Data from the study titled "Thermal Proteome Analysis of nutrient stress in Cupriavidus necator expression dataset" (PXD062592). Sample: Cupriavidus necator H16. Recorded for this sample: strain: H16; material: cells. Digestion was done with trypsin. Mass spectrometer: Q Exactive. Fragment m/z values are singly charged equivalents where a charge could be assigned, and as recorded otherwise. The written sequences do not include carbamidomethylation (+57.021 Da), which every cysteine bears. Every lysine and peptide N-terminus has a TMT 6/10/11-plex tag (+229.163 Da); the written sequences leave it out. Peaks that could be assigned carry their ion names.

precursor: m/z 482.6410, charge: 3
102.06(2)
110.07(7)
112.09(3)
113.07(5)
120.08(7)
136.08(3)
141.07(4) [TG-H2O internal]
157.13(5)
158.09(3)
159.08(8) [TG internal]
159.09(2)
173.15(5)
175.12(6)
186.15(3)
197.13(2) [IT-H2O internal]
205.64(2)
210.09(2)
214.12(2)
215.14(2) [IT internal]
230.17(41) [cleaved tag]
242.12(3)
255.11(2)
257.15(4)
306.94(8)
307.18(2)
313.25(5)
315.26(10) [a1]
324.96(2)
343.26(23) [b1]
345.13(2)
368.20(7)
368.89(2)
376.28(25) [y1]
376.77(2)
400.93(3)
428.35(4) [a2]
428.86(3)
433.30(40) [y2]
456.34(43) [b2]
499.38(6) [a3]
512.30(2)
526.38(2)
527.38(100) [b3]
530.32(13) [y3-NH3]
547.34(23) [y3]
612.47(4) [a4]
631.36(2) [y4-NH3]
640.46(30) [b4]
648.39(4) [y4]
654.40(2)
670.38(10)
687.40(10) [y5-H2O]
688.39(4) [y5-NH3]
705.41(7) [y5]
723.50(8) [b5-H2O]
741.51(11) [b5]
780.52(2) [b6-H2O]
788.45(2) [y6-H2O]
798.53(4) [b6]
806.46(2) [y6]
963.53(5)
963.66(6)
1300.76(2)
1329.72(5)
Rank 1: ILAITGTNGK, almost certain
PTMs: only the fixed ones
Elemental formula: C59[13C]8H118N14[15N]2O18
Precursor error: -0.5 ppm
Intensity explained: 76%
Bond coverage: 9 of 9
Protein match: UDP-N-acetylmuramoylalanine--D-glutamate ligase (murD, Q0K6M2)
Position in protein: 124-133
Measured neutral mass: 1444.901 Da
Residues whose order the peaks leave open: none